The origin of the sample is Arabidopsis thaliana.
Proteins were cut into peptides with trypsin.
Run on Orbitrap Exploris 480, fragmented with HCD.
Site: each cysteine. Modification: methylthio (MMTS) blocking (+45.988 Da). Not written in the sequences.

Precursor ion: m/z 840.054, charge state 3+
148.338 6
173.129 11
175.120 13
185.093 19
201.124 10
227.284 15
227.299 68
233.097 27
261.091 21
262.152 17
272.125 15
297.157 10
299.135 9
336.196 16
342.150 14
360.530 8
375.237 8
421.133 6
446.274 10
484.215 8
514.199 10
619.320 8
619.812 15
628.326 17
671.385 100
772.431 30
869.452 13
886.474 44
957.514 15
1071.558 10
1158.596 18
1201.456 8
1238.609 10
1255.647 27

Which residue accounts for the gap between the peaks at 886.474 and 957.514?
Subtraction gives 71.040, which matches the residue mass of alanine (A) (71.037).

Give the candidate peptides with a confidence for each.
EMVDGIDNSGTGSPSNANTPQALSR (99%)

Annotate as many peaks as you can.
671.385 -> y(6); 886.474 -> y(8); 772.431 -> y(7); 1255.647 -> y(12); 233.097 -> a(2); 261.091 -> b(2); 185.093 -> SP internal; 1158.596 -> y(11); 628.326 -> y(12)^2; 262.152 -> y(2); 336.196 -> y(6)^2; 957.514 -> y(9); 272.125 -> VDG internal; 619.812 -> y(12)-17^2; 342.150 -> b(3)-18; 175.120 -> y(1); 869.452 -> y(8)-17; 173.129 -> LS-28 internal; 1071.558 -> y(10); 201.124 -> LS internal; 1238.609 -> y(12)-17; 514.199 -> b(5)-18; 297.157 -> PQA internal; 446.274 -> y(4); 299.135 -> PSN internal; 619.320 -> y(12)-18^2; 484.215 -> PSNAN internal; 375.237 -> y(3)

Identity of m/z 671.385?
The ion at m/z 671.385 is y(6), corresponding to the last 6 residues (PQALSR), charge 1+.

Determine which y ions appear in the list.
y1, y2, y3, y4, y6, y7, y8, y9, y10, y11 and y12.

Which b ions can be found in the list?
b2.